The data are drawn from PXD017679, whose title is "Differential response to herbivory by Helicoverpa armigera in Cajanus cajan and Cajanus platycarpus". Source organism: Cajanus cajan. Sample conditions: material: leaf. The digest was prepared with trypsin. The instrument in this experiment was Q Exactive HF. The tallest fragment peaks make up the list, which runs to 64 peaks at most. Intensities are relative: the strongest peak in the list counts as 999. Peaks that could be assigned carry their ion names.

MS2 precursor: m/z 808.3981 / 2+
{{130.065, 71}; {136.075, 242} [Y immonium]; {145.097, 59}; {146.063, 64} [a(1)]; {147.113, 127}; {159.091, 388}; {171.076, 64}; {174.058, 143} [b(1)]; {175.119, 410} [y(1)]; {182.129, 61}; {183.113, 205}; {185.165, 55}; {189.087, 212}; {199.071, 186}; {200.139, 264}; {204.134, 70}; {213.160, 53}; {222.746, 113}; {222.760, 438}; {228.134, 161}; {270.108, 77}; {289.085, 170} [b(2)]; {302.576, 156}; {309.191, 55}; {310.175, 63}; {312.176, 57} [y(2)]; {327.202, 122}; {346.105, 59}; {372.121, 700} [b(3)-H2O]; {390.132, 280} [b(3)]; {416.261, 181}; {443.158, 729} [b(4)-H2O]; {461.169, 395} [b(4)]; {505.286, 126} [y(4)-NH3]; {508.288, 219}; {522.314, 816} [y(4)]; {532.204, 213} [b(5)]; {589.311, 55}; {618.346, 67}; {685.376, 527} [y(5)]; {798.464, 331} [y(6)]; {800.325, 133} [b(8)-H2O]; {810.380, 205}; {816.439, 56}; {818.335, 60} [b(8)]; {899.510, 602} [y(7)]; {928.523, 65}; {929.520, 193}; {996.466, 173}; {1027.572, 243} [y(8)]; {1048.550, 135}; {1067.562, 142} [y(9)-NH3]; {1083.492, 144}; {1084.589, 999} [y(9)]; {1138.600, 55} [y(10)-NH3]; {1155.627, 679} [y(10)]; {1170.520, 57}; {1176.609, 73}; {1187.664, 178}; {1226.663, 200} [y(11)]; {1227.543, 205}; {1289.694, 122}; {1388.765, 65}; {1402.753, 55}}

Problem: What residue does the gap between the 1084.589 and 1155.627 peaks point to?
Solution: Observed difference: 71.038. Matching residue: alanine (A). Residue mass: 71.037.

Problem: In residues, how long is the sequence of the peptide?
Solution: It has 14 residues.

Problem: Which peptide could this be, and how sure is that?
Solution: (+42.01)-MDTAAGQTLYPLHR, 99%

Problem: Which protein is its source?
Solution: Uncharacterized protein C5H10.03 (KK1_037360, A0A151RF56), residues 1 to 14.